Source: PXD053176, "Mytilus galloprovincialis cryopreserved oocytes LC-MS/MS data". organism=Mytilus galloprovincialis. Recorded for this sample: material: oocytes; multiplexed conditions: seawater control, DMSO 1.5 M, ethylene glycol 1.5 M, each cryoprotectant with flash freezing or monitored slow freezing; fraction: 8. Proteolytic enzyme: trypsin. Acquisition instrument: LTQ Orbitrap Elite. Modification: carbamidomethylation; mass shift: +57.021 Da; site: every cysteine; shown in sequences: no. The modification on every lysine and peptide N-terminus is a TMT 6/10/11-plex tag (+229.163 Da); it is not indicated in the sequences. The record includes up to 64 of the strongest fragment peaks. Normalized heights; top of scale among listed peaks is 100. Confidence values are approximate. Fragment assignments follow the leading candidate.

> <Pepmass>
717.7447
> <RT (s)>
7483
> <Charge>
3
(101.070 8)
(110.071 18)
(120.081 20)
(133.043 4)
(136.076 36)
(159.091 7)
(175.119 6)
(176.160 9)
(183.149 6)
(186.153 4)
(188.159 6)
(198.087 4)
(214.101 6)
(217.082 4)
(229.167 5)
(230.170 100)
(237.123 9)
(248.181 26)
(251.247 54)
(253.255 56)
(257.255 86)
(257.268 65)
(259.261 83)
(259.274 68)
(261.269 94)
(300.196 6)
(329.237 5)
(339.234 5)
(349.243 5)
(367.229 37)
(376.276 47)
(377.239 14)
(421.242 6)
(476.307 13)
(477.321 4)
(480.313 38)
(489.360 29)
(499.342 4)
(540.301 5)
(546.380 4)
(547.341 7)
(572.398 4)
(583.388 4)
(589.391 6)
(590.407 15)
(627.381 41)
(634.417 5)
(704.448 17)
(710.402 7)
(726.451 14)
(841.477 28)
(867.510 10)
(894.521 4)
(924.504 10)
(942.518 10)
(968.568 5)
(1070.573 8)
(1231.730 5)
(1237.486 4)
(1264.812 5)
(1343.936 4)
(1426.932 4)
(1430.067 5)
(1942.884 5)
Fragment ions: Imm-Q 101.070 | Imm-H 110.071 | Imm-F 120.081 | Imm-Y 136.076 | whole tag 230.170 | a1 339.234 | b1 367.229 | y1 376.276 | b5^2 421.242 | b2 480.313 | y2 489.360 | y3-H2O 572.398 | y3 590.407 | b3 627.381 | y4 704.448 | b4 726.451 | b5 841.477 | y5 867.510 | b6 942.518 | y6 968.568 | b7 1070.573
Sequence: HIFVDTQLTYNTIK
Certainty: very strong
Formula: C94[13C]8H161N21[15N]2O27
Calculated monoisotopic mass: 2150.2141 Da
Intensity explained: 40%
Bond coverage: 13 of 13
Observed mass: 2150.212 Da
Residues the ladder does not order: none